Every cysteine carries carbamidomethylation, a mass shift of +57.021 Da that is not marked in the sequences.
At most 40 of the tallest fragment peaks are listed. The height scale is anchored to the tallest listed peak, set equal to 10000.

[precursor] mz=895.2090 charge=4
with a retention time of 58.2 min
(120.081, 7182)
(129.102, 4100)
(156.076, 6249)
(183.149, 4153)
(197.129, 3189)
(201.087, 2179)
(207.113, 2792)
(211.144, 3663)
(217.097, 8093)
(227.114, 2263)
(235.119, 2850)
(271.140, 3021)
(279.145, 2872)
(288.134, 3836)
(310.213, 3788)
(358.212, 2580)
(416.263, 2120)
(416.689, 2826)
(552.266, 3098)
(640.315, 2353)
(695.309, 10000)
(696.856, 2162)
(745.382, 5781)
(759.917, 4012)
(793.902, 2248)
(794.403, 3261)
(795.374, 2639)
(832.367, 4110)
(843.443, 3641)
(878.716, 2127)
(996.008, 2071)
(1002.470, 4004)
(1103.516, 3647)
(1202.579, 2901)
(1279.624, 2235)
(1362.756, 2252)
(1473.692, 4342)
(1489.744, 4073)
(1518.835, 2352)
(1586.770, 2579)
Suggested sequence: FSAPLFLSHPHFLNADPVLAEAVTGLHPNQEAH picked at isotope +1
Posterior probability: 0.90
Runners-up: none in contention
PTMs: none
Theoretical neutral mass: 3575.7950 Da
Cleavages seen: 10 of 32
What each peak is: {"120.081": "immonium F", "156.076": "y1", "183.149": "PL-CO internal", "197.129": "PV internal", "201.087": "AE internal", "207.113": "a2", "211.144": "PL internal", "217.097": "b2-H2O", "227.114": "y2", "235.119": "HP internal", "288.134": "b3-H2O", "310.213": "PVL internal", "358.212": "PLF internal", "416.689": "y7++", "552.266": "y10++", "695.309": "y6", "793.902": "y15++", "794.403": "y15++ 13C", "832.367": "y7", "843.443": "y16++", "996.008": "b18++", "1002.470": "y9", "1103.516": "y10", "1202.579": "y11", "1473.692": "y14", "1586.770": "y15"}

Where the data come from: Sample source (organism): Homo sapiens. Sample details: clinical group: histologically normal; time: fetal; material: testis; extract: basic reversed-phase peptide fractionation; method: basic reversed-phase fractionation, LTQ Orbitrap Elite; fraction: 02. Fragmentation | HCD.